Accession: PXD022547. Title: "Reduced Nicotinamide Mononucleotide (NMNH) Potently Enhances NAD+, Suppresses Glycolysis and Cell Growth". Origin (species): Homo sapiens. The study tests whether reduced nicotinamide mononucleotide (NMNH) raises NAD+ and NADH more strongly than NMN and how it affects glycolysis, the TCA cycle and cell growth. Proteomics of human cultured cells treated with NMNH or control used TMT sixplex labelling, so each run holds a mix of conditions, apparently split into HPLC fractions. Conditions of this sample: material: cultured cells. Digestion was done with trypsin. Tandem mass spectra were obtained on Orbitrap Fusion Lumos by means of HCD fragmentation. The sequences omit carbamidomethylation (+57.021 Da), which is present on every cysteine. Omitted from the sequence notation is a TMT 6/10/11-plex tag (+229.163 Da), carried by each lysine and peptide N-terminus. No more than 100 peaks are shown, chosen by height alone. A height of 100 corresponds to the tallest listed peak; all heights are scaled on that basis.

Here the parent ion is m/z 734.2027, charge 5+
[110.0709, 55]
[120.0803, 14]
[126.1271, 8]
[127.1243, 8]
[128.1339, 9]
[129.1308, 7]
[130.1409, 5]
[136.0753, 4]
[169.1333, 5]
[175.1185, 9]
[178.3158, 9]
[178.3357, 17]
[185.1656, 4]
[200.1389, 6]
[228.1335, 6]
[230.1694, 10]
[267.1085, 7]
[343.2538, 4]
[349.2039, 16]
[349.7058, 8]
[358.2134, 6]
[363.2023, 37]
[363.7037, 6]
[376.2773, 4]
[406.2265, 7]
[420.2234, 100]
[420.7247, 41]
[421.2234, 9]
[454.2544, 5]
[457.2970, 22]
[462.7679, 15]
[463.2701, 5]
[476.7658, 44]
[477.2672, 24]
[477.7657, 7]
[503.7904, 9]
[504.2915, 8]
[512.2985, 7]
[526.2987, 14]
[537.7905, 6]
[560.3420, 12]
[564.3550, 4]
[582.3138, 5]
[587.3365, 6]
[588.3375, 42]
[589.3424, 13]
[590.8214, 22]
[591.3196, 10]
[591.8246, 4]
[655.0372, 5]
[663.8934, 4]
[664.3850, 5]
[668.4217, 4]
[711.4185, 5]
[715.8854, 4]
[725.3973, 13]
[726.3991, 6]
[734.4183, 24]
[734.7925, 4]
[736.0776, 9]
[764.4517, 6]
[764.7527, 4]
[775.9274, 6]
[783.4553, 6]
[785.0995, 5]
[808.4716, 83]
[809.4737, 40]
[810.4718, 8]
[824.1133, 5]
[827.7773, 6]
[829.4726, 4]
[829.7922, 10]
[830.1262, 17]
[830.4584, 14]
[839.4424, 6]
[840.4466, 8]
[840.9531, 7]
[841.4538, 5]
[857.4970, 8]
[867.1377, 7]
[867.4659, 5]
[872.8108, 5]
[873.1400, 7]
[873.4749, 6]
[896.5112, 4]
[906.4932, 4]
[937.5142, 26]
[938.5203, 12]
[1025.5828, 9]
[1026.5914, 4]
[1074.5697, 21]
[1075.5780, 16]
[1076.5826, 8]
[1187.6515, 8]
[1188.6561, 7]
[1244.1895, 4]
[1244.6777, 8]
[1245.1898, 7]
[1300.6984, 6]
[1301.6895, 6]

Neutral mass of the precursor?
3665.977 Da, i.e. (m/z − 1.00728) × 5.

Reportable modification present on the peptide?
No.

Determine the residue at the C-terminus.
R (arginine).

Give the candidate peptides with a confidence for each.
LNMHNLVEPVNKDLEFQLHEPFLLYR
Chance of being right: 99%

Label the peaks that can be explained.
175.1185 y1
564.3550 y4
711.4185 y5
808.4716 y6
937.5142 y7
1074.5697 y8
537.7905 y8++
1187.6515 y9
1244.1895 y18++
829.7922 y18+++
872.8108 y19+++
343.2538 b1
457.2970 b2
588.3375 b3
725.3973 b4
363.2023 b4++
839.4424 b5
420.2234 b5++
476.7658 b6++
526.2987 b7++
590.8214 b8++
655.0372 b13+++
582.3138 b8-NH3++
560.3420 a3
200.1389 internal NL-CO
228.1335 internal NL
267.1085 internal HE
358.2134 internal PFL
587.3365 internal NKD
783.4553 internal PVNKD
110.0709 imm H
120.0803 imm F
136.0753 imm Y
230.1694 cleaved tag
126.1271 tag reporter
127.1243 tag reporter
128.1339 tag reporter
129.1308 tag reporter
130.1409 tag reporter
363.7037 b4++ isotope
420.7247 b5++ isotope
421.2234 b5++ 2nd isotope
477.2672 b6++ isotope
477.7657 b6++ 2nd isotope
589.3424 b3 isotope
591.3196 b8++ isotope
591.8246 b8++ 2nd isotope
726.3991 b4 isotope
809.4737 y6 isotope
810.4718 y6 2nd isotope
830.1262 y18+++ isotope
830.4584 y18+++ 2nd isotope
873.1400 y19+++ isotope
873.4749 y19+++ 2nd isotope
938.5203 y7 isotope
1075.5780 y8 isotope
1076.5826 y8 2nd isotope
1188.6561 y9 isotope

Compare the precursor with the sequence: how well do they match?
Taking 734.2032 as the calculated m/z, the error equals -0.7 ppm.

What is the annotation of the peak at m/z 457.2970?
That's b2 at m/z 457.2970, in other words the first 2 residues (LN), charge 1+.

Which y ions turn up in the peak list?
y1, y4, y5, y6, y7, y8, y9, y18 and y19.

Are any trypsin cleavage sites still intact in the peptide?
1 in total, after K12.